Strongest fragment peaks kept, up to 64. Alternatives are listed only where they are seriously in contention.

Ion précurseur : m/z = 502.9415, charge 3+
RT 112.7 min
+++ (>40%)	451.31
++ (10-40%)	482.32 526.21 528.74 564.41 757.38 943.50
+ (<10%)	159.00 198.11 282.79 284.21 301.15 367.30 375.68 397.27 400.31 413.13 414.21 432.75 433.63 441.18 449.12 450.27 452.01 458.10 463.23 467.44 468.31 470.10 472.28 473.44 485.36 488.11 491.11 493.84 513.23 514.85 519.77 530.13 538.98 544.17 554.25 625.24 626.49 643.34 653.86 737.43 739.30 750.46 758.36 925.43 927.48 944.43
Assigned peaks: y2^2+ 282.79, b4-H2O 413.13, b4-H2O iso1 414.21, y1 451.31, b8-H2O^2+ 463.23, b8^2+ 472.28, y5^2+ 482.32, b9-H2O^2+ 519.77, b5-H2O 526.21, b9^2+ 528.74, y6^2+ 538.98, b5 544.17, y2 564.41, b6 643.34, y3 750.46, b7 757.38, b7 iso1 758.36, b8-H2O 925.43, b8 943.50, b8 iso1 944.43
Leading candidate: EADDIVNWLK[TMTpro]
Estimated confidence: 99%
Alternative assignments: -
Modifications: a TMTpro tag on K10
Molecular formula: C62[13C]7H108N14[15N]2O21
Calculated monoisotopic mass: 1505.8050 Da
Error: -1.6 ppm
Matched intensity: 74%
Bond coverage: 6 of 9
Order taken from the database: E1-D4

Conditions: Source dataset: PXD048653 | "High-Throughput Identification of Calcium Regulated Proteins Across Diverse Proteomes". Organism of origin: Homo sapiens. The digesting enzyme was trypsin. How were the spectra acquired? On Orbitrap Eclipse, using CID. Fragment tolerance: 0.5 m/z.